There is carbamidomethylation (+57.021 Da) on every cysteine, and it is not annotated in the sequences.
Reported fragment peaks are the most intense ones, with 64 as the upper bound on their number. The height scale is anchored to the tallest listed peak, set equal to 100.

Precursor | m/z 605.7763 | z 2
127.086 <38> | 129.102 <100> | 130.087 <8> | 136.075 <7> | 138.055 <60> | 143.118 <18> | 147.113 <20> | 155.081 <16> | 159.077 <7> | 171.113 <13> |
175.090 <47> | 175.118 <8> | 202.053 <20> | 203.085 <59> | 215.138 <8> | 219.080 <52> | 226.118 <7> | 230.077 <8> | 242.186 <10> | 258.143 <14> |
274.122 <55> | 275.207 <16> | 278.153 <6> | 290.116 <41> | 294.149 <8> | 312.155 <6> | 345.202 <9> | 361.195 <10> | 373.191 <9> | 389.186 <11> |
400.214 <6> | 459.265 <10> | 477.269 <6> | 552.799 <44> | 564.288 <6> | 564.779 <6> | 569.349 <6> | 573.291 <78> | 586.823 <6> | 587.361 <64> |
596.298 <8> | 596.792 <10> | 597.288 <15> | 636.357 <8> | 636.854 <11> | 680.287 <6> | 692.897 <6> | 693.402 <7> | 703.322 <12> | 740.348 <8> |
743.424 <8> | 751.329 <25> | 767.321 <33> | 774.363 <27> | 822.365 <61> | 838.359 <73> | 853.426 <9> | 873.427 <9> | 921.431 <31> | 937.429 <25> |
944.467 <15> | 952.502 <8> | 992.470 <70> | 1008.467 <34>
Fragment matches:
129.102  y1-H2O
130.087  y1-NH3
147.113  y1
155.081  b2-CH4SO
219.080  b2
226.118  b3-CH4SO
258.143  int. VAS
278.153  y2
290.116  b3
389.186  b4
751.329  y6
822.365  y7
921.431  y8
992.470  y9
Suggested sequence: AM[Oxidation]AVASEQEMK 70%; alternatively AMAVASEQEM[Oxidation]K 25%

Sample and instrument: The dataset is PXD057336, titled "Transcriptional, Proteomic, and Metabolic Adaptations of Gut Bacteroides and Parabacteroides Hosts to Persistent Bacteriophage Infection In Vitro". The study asks how gut Bacteroides and Parabacteroides hosts adapt to persistent phage infection (crAss-like and other phages), allowing phage and host to coexist. Four phage-host pairs were serially co-cultured with phage, or without phage as controls, for 5 days in FAB medium, with 4 biological replicates each. Cell pellets and culture supernatants were collected at mid-log phase on day 5 for proteomics. Protein digestion was performed with trypsin. Recorded with HCD fragmentation (instrument: Orbitrap Exploris 480).